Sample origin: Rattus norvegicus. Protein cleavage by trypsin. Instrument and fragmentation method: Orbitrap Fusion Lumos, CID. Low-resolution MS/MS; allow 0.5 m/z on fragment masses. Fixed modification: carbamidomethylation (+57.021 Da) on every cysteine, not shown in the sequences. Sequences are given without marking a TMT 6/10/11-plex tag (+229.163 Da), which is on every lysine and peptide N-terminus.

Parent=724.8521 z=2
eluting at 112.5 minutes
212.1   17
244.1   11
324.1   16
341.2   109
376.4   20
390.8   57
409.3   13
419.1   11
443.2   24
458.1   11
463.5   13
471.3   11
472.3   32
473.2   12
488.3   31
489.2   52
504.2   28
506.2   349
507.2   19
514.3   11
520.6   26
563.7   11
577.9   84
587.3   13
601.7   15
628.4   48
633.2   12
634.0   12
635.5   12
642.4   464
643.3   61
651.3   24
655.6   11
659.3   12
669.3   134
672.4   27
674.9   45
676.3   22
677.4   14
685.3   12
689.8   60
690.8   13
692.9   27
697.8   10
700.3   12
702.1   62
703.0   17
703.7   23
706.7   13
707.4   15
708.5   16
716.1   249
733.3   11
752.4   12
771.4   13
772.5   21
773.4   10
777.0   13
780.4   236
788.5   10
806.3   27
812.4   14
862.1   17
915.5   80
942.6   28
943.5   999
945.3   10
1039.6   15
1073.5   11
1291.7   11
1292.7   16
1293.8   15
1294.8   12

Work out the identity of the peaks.
390.8,b5^2+
472.3,b6^2+
488.3,y4-H2O
489.2,y4-NH3
506.2,y4
507.2,y4 isotope
577.9,b8^2+
642.4,b9^2+
643.3,b4
651.3,y5-H2O
669.3,y5
716.1,prec-H2O^2+
780.4,b5
806.3,y6
915.5,a6
943.5,b6

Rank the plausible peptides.
VGQEHYPNEF (prob. 0.99)

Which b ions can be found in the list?
b4, b5, b6, b8 and b9.